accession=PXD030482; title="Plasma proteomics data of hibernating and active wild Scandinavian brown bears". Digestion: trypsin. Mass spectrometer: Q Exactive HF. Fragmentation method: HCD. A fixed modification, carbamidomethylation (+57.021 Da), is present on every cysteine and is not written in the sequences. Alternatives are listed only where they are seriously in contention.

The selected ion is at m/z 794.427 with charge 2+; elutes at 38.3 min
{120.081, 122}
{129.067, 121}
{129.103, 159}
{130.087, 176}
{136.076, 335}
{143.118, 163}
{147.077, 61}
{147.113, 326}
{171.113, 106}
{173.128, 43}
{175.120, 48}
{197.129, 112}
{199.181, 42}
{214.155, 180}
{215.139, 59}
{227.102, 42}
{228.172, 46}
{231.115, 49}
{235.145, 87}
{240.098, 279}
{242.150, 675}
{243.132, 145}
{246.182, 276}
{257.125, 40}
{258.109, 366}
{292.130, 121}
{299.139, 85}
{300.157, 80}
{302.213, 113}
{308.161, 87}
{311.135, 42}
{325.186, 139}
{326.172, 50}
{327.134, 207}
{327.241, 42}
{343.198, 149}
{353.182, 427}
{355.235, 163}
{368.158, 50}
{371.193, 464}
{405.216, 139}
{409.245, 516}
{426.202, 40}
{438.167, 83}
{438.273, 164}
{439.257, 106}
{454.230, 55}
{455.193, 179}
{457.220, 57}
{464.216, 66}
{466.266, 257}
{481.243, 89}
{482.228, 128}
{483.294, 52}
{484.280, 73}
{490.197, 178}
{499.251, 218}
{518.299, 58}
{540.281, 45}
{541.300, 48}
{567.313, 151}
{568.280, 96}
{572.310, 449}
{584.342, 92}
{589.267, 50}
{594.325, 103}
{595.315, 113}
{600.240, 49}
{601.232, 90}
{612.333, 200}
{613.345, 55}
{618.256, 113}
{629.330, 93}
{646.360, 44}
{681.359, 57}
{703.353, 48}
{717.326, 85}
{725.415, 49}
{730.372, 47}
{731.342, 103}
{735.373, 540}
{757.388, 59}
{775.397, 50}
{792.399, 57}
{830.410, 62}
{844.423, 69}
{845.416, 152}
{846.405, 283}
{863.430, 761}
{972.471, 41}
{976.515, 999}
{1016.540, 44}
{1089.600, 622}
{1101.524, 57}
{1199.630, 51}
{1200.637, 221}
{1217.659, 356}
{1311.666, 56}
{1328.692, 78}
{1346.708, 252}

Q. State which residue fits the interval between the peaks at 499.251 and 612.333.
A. The match is leucine or isoleucine (L/I): gap 113.082, residue mass 113.084.

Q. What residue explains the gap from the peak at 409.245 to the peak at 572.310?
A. The two peaks differ by 163.065; this matches tyrosine (Y), residue mass 163.063.

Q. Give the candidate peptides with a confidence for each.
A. AGIEQLIQYYYVK
How sure: high

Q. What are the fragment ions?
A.
ion	m/z
b2+	129.07
y1-H2O+	129.10
y1-NH3+	130.09
imm(Y)	136.08
internal GI-CO	143.12
y1+	147.11
internal GI	171.11
a3+	214.16
internal IE-CO	215.14
y2-H2O+	228.17
internal EQ-H2O	240.10
b3+	242.15
internal IE	243.13
y2+	246.18
internal EQ	258.11
internal QY	292.13
internal YY-CO	299.14
internal GIE	300.16
internal YY	327.13
a4+	343.20
b4-H2O+	353.18
internal QLI	355.24
b4+	371.19
internal IQY	405.22
y3+	409.25
internal YYV	426.20
internal QYY	455.19
b5-H2O+	481.24
b5-NH3+	482.23
internal QLIQ	483.29
internal IEQL	484.28
internal YYY	490.20
b5+	499.25
internal LIQY	518.30
internal IQYY	568.28
y4+	572.31
a6+	584.34
internal YYYV	589.27
b6-H2O+	594.33
b6-NH3+	595.32
b6+	612.33
internal QYYY	618.26
b7+	725.42
y5+	735.37
y6-NH3+	846.41
y6+	863.43
y7+	976.52
b9+	1016.54
y8+	1089.60
y9-NH3+	1200.64
y9+	1217.66
y10-H2O+	1328.69
y10+	1346.71